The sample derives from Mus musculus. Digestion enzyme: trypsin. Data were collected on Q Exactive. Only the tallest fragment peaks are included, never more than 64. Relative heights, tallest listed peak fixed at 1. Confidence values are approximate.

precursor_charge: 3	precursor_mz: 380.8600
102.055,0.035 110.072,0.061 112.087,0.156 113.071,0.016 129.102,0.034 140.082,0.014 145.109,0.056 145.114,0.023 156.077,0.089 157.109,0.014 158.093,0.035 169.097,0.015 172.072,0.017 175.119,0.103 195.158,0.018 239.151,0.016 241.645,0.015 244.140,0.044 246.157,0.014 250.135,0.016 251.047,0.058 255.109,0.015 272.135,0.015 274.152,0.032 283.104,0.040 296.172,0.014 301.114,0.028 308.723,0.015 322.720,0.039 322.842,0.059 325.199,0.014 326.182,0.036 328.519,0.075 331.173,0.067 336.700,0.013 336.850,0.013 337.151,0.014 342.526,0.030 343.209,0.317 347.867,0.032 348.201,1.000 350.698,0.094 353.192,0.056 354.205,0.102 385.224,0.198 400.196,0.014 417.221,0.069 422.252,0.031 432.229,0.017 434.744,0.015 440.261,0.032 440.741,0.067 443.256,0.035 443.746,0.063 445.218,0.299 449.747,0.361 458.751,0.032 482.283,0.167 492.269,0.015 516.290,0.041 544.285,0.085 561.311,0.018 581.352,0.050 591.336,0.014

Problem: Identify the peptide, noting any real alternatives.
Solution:
* (+144.10)-EGNVRVS(+79.97)R (firm)

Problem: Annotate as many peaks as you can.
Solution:
mz,ion
348.201,precursor-H3PO4+++
343.209,y3-H3PO4
445.218,b3
385.224,y7-H3PO4++
112.087,Imm-R-NH3
175.119,y1
350.698,b5++
544.285,b4
417.221,a3
331.173,b2
145.109,cleaved tag
244.140,y2-H3PO4
516.290,a4
102.055,Imm-E
158.093,y1-NH3
274.152,b1
172.072,int(GN)
434.744,b7-H3PO4++
157.109,y1-H2O
246.157,a1